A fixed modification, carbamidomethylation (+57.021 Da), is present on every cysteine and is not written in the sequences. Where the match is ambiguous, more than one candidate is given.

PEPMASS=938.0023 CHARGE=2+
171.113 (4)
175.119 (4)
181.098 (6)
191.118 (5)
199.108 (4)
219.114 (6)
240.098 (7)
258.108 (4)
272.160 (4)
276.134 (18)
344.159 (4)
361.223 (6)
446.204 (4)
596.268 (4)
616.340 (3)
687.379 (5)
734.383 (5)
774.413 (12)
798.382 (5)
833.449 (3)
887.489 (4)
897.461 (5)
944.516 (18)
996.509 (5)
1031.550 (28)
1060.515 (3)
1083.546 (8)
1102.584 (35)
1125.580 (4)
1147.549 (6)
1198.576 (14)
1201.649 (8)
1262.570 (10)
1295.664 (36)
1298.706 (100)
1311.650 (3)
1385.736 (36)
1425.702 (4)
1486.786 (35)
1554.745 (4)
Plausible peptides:
  AFGITSPVASGLSAAAEVAR (99%)
Modified residues: none
Precursor error: +0.1 ppm
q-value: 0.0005
From protein: Host cell factor 1 (LOC113499867, A0A7E5W6G8)
Species: Trichoplusia ni
Measured neutral mass: 1873.990 Da
Assignments:
m/z 171.113: GI internal
m/z 175.119: y1
m/z 191.118: a2
m/z 219.114: b2
m/z 272.160: GIT internal
m/z 276.134: b3
m/z 616.340: y6
m/z 687.379: y7
m/z 774.413: y8
m/z 887.489: y9
m/z 944.516: y10
m/z 1031.550: y11
m/z 1102.584: y12
m/z 1201.649: y13
m/z 1298.706: y14
m/z 1385.736: y15
m/z 1486.786: y16

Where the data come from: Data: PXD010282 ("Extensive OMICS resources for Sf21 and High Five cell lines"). Species in the dataset: Spodoptera frugiperda and Trichoplusia ni. Sample conditions: strain: High Five; material: cells; extract: tryptic peptides, high pH reversed-phase prefractionated; method: MaxQuant Andromeda peak list, HCD FTMS. Digestion: trypsin. Peaks come from MaxQuant's processed lists, in which most multiply charged fragments are given as 1+.